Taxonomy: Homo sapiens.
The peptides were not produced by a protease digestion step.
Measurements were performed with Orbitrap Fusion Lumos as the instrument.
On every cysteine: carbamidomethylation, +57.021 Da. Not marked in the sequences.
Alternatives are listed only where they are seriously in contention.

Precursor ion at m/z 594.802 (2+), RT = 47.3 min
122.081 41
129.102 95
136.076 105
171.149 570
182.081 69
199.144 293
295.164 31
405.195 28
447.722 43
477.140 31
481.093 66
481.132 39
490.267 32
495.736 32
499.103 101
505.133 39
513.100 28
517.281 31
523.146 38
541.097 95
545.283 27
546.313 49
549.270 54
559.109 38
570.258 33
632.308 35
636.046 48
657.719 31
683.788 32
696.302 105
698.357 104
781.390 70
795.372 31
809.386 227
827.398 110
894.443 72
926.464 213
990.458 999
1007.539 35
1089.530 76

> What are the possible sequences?
VVYEKQM[Oxidation]LY (prob. 0.99)

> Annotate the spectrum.
136.076 → imm Y
171.149 → a2
182.081 → y1
199.144 → b2
295.164 → y2
405.195 → y6-H2O^2+
447.722 → b7^2+
495.736 → y7^2+
517.281 → int(KQM[Oxidation]L)
549.270 → int(YEKQ)
570.258 → y4
698.357 → y5
809.386 → y6-H2O
827.398 → y6
894.443 → b7
926.464 → y7-CH4SO
990.458 → y7
1007.539 → b8
1089.530 → y8